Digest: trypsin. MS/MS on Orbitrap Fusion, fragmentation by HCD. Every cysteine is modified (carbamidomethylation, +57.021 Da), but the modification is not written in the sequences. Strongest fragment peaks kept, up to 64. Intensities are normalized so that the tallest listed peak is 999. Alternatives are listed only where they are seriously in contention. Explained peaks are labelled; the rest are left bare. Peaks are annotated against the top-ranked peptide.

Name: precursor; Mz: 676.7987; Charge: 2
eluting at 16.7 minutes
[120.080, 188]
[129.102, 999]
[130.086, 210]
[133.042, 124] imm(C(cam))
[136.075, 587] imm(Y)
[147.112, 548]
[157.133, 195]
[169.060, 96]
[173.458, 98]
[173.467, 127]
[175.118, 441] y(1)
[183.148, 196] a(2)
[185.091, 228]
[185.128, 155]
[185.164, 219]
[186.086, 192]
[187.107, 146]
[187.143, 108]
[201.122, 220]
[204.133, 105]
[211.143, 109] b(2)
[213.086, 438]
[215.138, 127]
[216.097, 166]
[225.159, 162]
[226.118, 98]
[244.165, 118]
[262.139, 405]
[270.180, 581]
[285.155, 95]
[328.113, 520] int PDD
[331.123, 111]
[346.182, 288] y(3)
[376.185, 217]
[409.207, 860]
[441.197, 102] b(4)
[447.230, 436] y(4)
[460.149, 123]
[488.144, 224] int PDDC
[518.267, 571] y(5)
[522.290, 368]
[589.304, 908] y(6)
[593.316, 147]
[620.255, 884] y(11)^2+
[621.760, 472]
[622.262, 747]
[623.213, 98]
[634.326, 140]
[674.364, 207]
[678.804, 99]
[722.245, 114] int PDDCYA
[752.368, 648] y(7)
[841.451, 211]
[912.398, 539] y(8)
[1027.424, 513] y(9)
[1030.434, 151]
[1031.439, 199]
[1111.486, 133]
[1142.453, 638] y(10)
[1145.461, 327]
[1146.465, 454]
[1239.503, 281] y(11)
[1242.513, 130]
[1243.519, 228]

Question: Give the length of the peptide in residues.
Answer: Residues: 12.

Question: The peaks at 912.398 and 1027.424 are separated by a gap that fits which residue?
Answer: The residue mass of aspartate (D) is 115.027, which matches the gap of 115.026.

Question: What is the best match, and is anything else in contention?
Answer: IPDDCYAATGNR
Est. probability: 99%